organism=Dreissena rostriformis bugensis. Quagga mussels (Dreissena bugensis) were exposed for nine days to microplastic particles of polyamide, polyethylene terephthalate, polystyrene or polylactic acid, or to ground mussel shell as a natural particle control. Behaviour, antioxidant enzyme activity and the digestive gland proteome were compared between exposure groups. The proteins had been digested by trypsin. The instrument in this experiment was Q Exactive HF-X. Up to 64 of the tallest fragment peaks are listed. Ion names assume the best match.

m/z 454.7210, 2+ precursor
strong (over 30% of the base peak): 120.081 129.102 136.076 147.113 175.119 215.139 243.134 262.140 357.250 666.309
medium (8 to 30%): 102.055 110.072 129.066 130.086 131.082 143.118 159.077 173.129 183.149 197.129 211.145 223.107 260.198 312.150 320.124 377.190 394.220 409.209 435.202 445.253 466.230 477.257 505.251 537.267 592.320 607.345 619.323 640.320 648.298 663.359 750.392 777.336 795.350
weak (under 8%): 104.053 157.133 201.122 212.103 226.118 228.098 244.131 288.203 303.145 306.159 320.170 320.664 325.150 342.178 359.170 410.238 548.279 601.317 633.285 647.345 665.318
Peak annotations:
215.139	a2
129.102	y1-H2O
147.113	y1
666.309	y6
120.081	imm. F
262.140	y2
243.134	b2
466.230	y4
795.350	y7
130.086	y1-NH3
537.267	y5
102.055	imm. E
648.298	y6-H2O
777.336	y7-H2O
409.209	y3
320.124	internal GFD
244.131	y2-H2O
Peptide candidates:
  LEEAGFDK | 99%
Matched intensity: 46% | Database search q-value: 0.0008 | Precursor neutral mass: 907.427 Da